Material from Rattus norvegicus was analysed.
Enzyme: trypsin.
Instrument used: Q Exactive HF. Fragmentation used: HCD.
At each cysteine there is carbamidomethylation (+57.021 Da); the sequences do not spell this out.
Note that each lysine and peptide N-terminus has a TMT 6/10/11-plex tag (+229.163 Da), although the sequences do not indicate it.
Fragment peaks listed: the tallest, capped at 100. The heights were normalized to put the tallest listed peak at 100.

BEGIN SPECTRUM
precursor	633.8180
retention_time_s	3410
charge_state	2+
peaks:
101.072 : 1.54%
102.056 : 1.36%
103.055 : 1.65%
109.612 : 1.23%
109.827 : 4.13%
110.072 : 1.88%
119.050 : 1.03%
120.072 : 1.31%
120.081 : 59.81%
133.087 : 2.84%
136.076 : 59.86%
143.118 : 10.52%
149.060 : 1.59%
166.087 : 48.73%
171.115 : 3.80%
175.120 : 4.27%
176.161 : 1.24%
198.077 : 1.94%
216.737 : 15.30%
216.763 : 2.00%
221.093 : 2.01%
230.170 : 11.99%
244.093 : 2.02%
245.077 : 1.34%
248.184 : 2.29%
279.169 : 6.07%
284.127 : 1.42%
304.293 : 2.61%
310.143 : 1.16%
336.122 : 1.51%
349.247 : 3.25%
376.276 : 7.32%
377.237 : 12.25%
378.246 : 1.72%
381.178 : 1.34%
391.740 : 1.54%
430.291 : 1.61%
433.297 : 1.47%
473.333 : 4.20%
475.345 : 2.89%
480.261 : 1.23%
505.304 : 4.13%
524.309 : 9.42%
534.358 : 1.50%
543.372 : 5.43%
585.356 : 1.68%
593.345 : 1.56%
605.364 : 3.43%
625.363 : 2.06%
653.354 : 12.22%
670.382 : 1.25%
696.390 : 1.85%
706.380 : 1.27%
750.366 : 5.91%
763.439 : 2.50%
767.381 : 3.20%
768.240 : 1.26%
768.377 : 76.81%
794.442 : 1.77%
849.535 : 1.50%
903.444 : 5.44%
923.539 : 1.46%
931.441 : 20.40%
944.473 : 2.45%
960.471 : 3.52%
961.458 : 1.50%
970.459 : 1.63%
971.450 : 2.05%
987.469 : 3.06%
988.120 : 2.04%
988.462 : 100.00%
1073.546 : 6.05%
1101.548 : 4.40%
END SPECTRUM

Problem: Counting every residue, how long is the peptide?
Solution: It has 8 residues.

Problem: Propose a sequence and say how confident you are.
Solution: FFEDYGLF (0.99)

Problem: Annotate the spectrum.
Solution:
y1: 166.087
y2: 279.169
b1: 377.237
b2: 524.309
b3: 653.354
b4: 768.377
b5: 931.441
b6: 988.462
b7: 1101.548
b4-H2O: 750.366
b6-H2O: 970.459
a1: 349.247
a5: 903.444
a6: 960.471
a7: 1073.546
GL-CO internal: 143.118
GL internal: 171.115
YG internal: 221.093
ED internal: 245.077
DYG internal: 336.122
imm. E: 102.056
imm. F: 120.081
imm. Y: 136.076
whole tag: 230.170

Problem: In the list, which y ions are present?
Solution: y1 and y2.

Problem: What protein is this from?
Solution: Heat shock protein 75 kDa, mitochondrial (Trap1, Q5XHZ0), residues 442 to 449.

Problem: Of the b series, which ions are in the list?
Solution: b1, b2, b3, b4, b5, b6 and b7.

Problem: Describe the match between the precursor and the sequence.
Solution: The error is +3.4 ppm, given a calculated m/z of 633.8158.